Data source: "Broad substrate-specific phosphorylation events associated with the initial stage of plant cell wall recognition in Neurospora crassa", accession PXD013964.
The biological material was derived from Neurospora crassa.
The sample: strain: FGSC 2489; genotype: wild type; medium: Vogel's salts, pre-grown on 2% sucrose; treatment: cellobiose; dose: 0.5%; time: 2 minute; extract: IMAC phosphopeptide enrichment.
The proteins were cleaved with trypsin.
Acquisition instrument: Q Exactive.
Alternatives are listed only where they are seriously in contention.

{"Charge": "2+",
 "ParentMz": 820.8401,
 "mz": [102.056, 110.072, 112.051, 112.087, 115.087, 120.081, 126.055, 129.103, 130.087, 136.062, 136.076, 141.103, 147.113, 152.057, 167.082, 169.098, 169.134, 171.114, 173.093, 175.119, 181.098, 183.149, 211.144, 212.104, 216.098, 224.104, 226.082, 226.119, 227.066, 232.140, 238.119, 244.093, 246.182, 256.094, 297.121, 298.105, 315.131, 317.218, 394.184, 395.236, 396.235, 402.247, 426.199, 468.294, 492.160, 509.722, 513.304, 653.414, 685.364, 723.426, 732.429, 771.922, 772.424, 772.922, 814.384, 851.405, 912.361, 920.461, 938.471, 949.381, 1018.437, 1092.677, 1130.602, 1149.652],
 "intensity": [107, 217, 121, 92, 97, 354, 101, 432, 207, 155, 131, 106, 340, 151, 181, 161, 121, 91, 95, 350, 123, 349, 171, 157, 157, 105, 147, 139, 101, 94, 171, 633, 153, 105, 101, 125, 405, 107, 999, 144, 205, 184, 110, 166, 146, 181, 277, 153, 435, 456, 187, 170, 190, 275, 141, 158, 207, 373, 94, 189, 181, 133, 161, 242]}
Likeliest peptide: NEAPLPS(ph)S(ph)PGEGLGR - very high
Modifications: phosphorylation on S7 and phosphorylation on S8 | Chemical formula: C62H103N19O29P2 | Explained intensity: 25% | Backbone bonds with an ion: 6 of 14 | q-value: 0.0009 | Protein's organism: Neurospora crassa | Observed mass: 1639.666 Da | Residues the ladder does not order: N1-E2, P4-S8, P9-E11, G12-L13
Annotation:
| m/z | ion |
|---|---|
| 102.056 | E immonium |
| 112.087 | R-NH3 immonium |
| 175.119 | y1 |
| 216.098 | a2 |
| 226.082 | b2-H2O |
| 227.066 | b2-NH3 |
| 232.140 | y2 |
| 244.093 | b2 |
| 297.121 | b3-H2O |
| 298.105 | b3-NH3 |
| 315.131 | b3 |
| 402.247 | y4 |
| 509.722 | y10-H3PO4++ |
| 685.364 | y7 |
| 1018.437 | y10-H3PO4 |